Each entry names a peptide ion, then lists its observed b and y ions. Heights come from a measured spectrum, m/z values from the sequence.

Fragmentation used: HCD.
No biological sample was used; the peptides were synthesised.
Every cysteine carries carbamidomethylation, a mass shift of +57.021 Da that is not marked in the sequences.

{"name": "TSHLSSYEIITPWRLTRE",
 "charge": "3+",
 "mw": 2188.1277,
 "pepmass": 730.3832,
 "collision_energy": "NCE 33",
 "masses": [1021.5446,1001.0312,957.5265,932.5018,905.4000,875.9598,832.4437,788.9277,707.3961,642.8748,586.3328,529.7907,526.2620,518.2933,479.2669,439.2299,405.2092,326.1459,220.1186,189.0870,148.0604],
 "heights": [2,6,3,61,2,100,19,10,7,12,6,3,2,2,4,6,3,36,2,2,13],
 "annotation": ["b17++","y16++","y7+","y15++","b8+","y14++","y13++","y12++","y11++","y10++","y9++","y8++","b5+","y4+","y7++","b4+","y3+","b3+","b4++","b2+","y1+"]}

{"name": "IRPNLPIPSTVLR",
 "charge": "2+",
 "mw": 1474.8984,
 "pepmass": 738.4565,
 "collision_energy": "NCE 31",
 "masses": [1301.7939,1206.7205,1188.7100,1109.6677,1089.6415,995.6248,882.5407,804.5090,681.9144,672.4039,603.8639,594.3722,498.3160,481.2881,402.7581,346.2161,288.2030,270.1924,175.1190],
 "heights": [16,100,9,3,3,8,47,29,8,13,11,7,3,5,4,3,24,35,47],
 "annotation": ["b12+","y11+","b11+","y10+","b10+","y9+","y8+","b7+","y12++","y6+","y11++","b5+","y9++","b4+","b7++","b6++","y2+","b2+","y1+"]}

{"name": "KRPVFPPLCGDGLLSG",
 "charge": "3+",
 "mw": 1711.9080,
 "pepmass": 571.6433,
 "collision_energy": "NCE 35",
 "masses": [1324.6831,935.5825,775.9292,725.4457,719.3872,662.8452,634.3344,628.3929,576.8210,548.3102,481.3245,468.2949,411.7529,363.2265,314.7001,285.2033,276.1554,163.0713],
 "heights": [1,4,21,3,52,46,6,18,1,7,3,6,7,12,2,4,6,100],
 "annotation": ["b12+","b8+","b14++","b6+","b13++","b12++","b11++","b5+","b10++","b9++","b4+","b8++","b7++","b6++","b5++","b2+","y3+","y2+"]}

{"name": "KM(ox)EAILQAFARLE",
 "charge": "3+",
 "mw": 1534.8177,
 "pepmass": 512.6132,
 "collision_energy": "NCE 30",
 "masses": [947.5309,901.4811,834.4468,830.4440,706.3882,702.3855,694.8896,635.3511,589.3014,488.2827,476.2173,474.2691,451.2442,417.7271,417.2456,415.7257,405.1802,353.6978,351.6964,318.1792,295.1544,276.1376,261.1445,148.0604],
 "heights": [1,7,22,10,89,43,1,67,100,43,13,2,6,3,9,11,2,3,15,15,1,1,3,6],
 "annotation": ["y8+","b8+","y7+","b7+","y6+","b6+","b12++","y5+","b5+","y4+","b4+","y8++","b8++","y7++","y3+","b7++","b3+","y6++","b6++","y5++","b5++","b2+","y2+","y1+"]}

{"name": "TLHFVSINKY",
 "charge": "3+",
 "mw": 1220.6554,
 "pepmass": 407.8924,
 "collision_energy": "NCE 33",
 "masses": [870.4720,723.4036,685.3668,624.3351,598.3348,537.3031,504.2691,499.2664,424.2191,352.1979,310.1761,269.1552,215.1390,182.0812],
 "heights": [4,2,7,20,8,11,4,33,46,100,38,2,4,18],
 "annotation": ["y7+","y6+","b6+","y5+","b5+","y4+","y8++","b4+","y3+","b3+","y2+","y4++","b2+","y1+"]}

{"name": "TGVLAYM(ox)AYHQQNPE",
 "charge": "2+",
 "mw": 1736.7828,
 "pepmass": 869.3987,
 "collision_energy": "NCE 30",
 "masses": [1493.6842,1480.6526,1379.6412,1367.5685,1296.5314,1251.5826,1133.4680,986.4326,915.3955,823.4019,752.3322,747.3457,690.3243,615.2733,605.3293,442.2660,371.2289,359.1561,258.1448,245.1132,159.0764,148.0604],
 "heights": [14,2,5,7,8,4,5,6,3,2,8,2,2,2,2,9,8,8,40,100,7,2],
 "annotation": ["b13+","y12+","b12+","y11+","y10+","b11+","y9+","y8+","y7+","b8+","y6+","b13++","b12++","y5+","b6+","b5+","b4+","y3+","b3+","y2+","b2+","y1+"]}